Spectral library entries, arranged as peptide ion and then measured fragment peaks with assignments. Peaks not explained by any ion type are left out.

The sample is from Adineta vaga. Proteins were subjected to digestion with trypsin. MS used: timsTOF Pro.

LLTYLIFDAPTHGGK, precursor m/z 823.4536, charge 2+
227.1792:43 (b2),
237.1241:62 (int. TY-28),
261.1555:54 (y3),
265.1170:68 (int. TY),
310.2133:100 (b3-18),
328.2228:123 (b3),
360.1941:94 (int. LTY-18),
378.2038:167 (int. LTY),
398.2164:74 (y4),
463.2923:136 (a4),
473.2766:293 (b4-18),
491.2881:509 (b4),
499.2632:40 (y5),
576.3807:130 (a5),
578.3144:69 (y11^2+),
586.3616:196 (b5-18),
596.3167:452 (y6),
604.3730:413 (b5),
659.8443:80 (y12^2+),
667.3529:428 (y7),
699.4418:122 (b6-18),
701.8571:34 (y13-17^2+),
710.3688:100 (y13^2+),
710.8705:130 (y13^2+ iso1),
717.4556:179 (b6),
757.9087:34 (y14-18^2+),
766.9114:33 (y14^2+),
767.4139:36 (y14^2+ iso1),
782.3829:480 (y8),
814.4531:28 (prec-18^2+),
814.9453:35 (prec-17^2+),
815.4501:48 (prec-17^2+ iso1),
911.4389:59 (y9-18),
929.4470:999 (y9),
1042.5315:675 (y10),
1155.6180:296 (y11),
1318.6787:63 (y12),
1419.7292:29 (y13)
How sure: 0.99